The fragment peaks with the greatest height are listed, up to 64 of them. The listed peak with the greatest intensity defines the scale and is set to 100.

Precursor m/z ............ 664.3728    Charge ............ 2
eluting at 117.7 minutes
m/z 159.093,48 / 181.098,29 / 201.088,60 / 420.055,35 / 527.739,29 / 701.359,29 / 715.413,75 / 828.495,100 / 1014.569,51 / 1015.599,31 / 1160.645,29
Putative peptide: AELWLDGALLAR [0.90]
PTMs: none
Formula: C61H98N16O17
Calculated monoisotopic mass: 1326.7296 Da
Matched intensity: 65%
Backbone bonds with an ion: 4 of 11
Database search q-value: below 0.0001
Source protein: RAS protein activator like-3 (Rasal3, Q8C2K5)
Location: 354-365
Organism: Mus musculus
Observed mass: 1326.731 Da
Interpreted peaks:
m/z 159.093,48 (imm. W) / 181.098,29 (?) / 201.088,60 (b2) / 420.055,35 (?) / 527.739,29 (?) / 701.359,29 (?) / 715.413,75 (y7) / 828.495,100 (y8) / 1014.569,51 (y9) / 1015.599,31 (?) / 1160.645,29 (?)

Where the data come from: The material is from Mus musculus. Proteolysis was carried out with trypsin. Instrument: Orbitrap Exploris 480; fragmentation: HCD.